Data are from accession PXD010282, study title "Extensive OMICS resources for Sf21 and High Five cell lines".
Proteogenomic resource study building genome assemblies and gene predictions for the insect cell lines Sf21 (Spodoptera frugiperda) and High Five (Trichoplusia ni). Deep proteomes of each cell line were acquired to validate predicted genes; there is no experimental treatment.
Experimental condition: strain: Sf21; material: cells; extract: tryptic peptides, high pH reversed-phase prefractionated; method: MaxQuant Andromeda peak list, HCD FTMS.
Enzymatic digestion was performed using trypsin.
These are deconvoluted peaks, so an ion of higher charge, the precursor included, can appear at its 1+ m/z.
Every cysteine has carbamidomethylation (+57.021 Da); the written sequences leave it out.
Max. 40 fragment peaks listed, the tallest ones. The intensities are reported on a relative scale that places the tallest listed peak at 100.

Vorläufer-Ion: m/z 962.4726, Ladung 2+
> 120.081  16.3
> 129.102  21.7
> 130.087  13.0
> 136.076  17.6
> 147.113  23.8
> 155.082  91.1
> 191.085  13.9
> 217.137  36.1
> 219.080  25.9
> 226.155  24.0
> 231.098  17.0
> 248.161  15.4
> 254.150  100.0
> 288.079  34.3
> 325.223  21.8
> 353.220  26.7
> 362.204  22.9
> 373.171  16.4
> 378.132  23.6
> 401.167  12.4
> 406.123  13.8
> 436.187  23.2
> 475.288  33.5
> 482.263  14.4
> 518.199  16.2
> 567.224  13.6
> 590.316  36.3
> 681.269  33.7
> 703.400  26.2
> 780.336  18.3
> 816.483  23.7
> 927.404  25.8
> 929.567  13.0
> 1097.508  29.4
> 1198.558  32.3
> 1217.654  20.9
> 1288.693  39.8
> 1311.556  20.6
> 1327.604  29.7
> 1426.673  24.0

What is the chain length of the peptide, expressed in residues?
Peptide length = 17 residues.

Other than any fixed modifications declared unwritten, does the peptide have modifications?
No, there is none to report.

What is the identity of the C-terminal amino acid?
K (lysine).

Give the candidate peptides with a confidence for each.
MIPGVVETGLFVNMCEK
Probability correct: 99%
Alternatives: none found

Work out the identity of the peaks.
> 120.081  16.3 imm. F
> 129.102  21.7 y1-18
> 130.087  13.0 y1-17
> 136.076  17.6 none
> 147.113  23.8 y1
> 155.082  91.1 none
> 191.085  13.9 none
> 217.137  36.1 a2
> 219.080  25.9 none
> 226.155  24.0 none
> 231.098  17.0 none
> 248.161  15.4 none
> 254.150  100.0 int PGV
> 288.079  34.3 none
> 325.223  21.8 none
> 353.220  26.7 int PGVV
> 362.204  22.9 none
> 373.171  16.4 none
> 378.132  23.6 none
> 401.167  12.4 none
> 406.123  13.8 int NMC
> 436.187  23.2 y3
> 475.288  33.5 none
> 482.263  14.4 int PGVVE
> 518.199  16.2 none
> 567.224  13.6 y4
> 590.316  36.3 none
> 681.269  33.7 y5
> 703.400  26.2 none
> 780.336  18.3 y6
> 816.483  23.7 none
> 927.404  25.8 y7
> 929.567  13.0 none
> 1097.508  29.4 y9
> 1198.558  32.3 y10
> 1217.654  20.9 none
> 1288.693  39.8 none
> 1311.556  20.6 none
> 1327.604  29.7 y11
> 1426.673  24.0 y12

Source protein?
ribose-5-phosphate isomerase (LOC118263912, A0A9R0EGK0, Spodoptera frugiperda), residues 231 to 247; number of other genes with the same peptide: 1.

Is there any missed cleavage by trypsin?
No, none.